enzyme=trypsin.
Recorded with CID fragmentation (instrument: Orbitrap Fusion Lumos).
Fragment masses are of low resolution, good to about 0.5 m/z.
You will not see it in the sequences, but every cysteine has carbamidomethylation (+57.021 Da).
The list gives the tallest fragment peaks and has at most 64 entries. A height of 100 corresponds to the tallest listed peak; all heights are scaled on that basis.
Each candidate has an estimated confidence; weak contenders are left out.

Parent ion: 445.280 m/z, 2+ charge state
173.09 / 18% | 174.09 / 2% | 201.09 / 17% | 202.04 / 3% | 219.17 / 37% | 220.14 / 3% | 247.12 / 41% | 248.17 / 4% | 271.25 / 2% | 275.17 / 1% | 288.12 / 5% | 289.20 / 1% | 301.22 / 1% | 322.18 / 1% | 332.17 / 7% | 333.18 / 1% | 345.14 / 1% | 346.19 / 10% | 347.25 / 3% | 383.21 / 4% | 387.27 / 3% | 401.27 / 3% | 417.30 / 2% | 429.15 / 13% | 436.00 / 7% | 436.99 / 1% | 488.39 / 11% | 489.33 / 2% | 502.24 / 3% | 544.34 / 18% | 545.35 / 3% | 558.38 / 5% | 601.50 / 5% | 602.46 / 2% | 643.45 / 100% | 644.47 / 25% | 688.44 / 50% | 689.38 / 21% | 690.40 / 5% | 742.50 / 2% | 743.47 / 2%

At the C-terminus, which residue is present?
Lysine, K.

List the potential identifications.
{"FVVVLGGAK": "firm"}

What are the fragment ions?
y3 (275.17), y4 (332.17), y6 (544.34), y7 (643.45), b2 (247.12), b3 (346.19), b5 (558.38), y2-NH3 (201.09), a2 (219.17), y6 isotope (545.35), y7 isotope (644.47)

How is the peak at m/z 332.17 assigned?
m/z 332.17 represents y4, namely the last 4 residues (GGAK), charge 1+.

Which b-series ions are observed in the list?
b2, b3 and b5.

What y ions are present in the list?
y3, y4, y6 and y7.

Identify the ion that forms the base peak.
Assignment for m/z 643.45: y7, i.e. the last 7 residues (VVLGGAK), charge 1+.